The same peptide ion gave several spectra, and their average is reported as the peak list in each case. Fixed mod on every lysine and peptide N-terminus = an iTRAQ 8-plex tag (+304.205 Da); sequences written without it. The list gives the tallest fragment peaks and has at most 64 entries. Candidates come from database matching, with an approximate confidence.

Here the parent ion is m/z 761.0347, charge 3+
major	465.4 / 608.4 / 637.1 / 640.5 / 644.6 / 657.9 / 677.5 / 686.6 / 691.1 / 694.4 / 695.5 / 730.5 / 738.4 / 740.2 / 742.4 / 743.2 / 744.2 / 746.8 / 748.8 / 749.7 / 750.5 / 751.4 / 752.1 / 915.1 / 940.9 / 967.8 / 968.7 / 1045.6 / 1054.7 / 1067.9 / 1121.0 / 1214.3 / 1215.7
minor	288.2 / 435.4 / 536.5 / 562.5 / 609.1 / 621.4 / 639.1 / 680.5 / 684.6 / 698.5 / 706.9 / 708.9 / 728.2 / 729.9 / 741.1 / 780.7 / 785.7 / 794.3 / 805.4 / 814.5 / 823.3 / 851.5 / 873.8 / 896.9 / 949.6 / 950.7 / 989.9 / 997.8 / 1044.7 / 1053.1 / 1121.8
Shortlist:
1. GQMFDM[Oxidation]QGVGSEGTTFLR [85%]
2. GQM[Oxidation]FDMQGVGSEGTTFLR [15%]
Too few site-determining ions to place the modification firmly.
Modified residues: oxidation on M6; Chemical formula: C90[13C]7H153N26[15N]O32S2; Intensity explained: 22%; Taxon: Arabidopsis thaliana; Order not shown by the fragments: G1-M3, F4-Q7, G13-T14, L17-R18
Matched peaks (top candidate): 288.2 y2 | 435.4 y3 | 536.5 y4 | 562.5 y11 2+ | 621.4 b3 | 657.9 b9 2+ | 686.6 b10 2+ | 694.4 y6 | 729.9 b11 2+ | 794.3 b12 2+ | 805.4 y7-H2O | 823.3 y7 or b13 2+ | 873.8 b14 2+ | 915.1 b15-H2O 2+ | 997.8 b16 2+ | 1215.7 b8

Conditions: The sample comes from Arabidopsis thaliana. Fragmentation type: CID. Fragment tolerance: 0.5 m/z.